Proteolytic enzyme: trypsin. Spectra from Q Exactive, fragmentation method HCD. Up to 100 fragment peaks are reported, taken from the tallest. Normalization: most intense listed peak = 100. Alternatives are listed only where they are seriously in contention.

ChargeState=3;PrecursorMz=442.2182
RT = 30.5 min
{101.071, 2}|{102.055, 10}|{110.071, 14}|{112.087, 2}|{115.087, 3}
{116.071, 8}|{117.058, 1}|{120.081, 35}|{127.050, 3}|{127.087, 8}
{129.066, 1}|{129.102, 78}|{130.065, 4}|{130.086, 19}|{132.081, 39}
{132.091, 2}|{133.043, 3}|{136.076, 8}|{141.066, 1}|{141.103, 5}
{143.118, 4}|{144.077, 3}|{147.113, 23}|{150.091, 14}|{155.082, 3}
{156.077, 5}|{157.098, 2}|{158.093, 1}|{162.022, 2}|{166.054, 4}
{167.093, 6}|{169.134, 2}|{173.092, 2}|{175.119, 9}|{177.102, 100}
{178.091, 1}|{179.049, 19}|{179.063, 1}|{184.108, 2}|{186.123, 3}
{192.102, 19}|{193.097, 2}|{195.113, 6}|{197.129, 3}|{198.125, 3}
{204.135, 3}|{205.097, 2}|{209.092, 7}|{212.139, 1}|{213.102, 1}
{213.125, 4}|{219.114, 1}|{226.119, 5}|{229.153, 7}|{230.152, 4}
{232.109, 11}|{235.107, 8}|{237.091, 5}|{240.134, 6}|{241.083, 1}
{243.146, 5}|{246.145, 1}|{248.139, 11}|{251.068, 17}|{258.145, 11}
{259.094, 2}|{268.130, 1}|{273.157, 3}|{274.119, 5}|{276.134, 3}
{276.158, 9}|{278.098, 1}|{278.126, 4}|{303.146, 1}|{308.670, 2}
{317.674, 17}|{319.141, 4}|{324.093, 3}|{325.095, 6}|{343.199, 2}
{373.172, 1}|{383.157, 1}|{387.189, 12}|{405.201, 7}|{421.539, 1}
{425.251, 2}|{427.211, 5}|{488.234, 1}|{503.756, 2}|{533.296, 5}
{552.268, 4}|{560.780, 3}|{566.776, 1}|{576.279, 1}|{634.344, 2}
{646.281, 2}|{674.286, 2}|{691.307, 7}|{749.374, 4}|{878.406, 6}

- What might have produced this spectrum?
  1) [+57.0215]-FNKEDTKEEK [0.90]

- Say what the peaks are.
  177.10 is a1+, 129.10 is y1-H2O+, 120.08 is immonium F, 147.11 is y1+, 130.09 is y1-NH3+, 317.67 is y5++, 387.19 is y3-H2O+, 258.15 is y2-H2O+, 102.06 is immonium E, 276.16 is y2+, 691.31 is b5+, 405.20 is y3+, 878.41 is y7+, 533.30 is y4+, 319.14 is b2+, 749.37 is y6+, 552.27 is y9-NH3++, 560.78 is y9++, 634.34 is y5+, 308.67 is y5-H2O++, 205.10 is b1+, 674.29 is b5-NH3+, 503.76 is y8++, 576.28 is b4+, 373.17 is internal-KED, 488.23 is internal-TKEE

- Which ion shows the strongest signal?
  What appears at m/z 177.102 is a1+, namely the first residue (F), charge 1+, minus CO.

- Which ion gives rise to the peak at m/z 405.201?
  Peak m/z 405.201 -> y3+: the last 3 residues (EEK), charge 1+.

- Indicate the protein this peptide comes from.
  Serpin B3 (SERPINB3, P29508), residues 190 to 199.

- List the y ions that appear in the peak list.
  y1, y2, y3, y4, y5, y6, y7, y8 and y9.